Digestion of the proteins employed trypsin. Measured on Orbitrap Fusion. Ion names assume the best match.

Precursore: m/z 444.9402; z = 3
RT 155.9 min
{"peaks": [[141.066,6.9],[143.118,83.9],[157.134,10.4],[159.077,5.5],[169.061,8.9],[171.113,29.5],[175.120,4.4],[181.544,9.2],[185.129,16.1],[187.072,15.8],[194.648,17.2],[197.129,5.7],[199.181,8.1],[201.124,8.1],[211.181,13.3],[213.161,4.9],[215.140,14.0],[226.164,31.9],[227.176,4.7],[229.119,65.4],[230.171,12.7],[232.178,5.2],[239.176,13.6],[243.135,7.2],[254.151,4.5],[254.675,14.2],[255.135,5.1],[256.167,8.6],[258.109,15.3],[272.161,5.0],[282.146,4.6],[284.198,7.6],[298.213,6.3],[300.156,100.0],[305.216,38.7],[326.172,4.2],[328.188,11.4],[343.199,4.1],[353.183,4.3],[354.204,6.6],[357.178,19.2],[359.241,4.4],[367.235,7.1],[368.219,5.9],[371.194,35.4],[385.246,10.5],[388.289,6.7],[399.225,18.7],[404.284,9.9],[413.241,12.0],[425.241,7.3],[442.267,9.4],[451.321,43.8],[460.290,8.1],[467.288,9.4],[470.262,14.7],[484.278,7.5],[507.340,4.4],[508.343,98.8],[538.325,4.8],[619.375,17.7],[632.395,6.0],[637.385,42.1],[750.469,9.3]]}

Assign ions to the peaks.
y1+	451.321
y1++	226.164
y2+	508.343
y2++	254.675
y3+	637.385
y4+	750.469
b2+	171.113
b3+	284.198
b4+	399.225
b5+	470.262
y3-H2O+	619.375
a2+	143.118
a5+	442.267
internal-ALL	298.213
internal-LDA	300.156
internal-VLD	328.188
internal-LDAL	413.241
cleaved tag	305.216

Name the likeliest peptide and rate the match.
AVLDALLEGK[+304.2071] - 99%

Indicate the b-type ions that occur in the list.
b2, b3, b4 and b5.

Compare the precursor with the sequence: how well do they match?
The m/z should be 444.9401 in theory, so the error is +0.2 ppm.

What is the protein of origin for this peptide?
Microtubule-associated protein 1A (Map1a, Q9QYR6), residues 2708 to 2717; it is shared, with other genes numbering 1.

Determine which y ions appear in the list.
y1, y2, y3 and y4.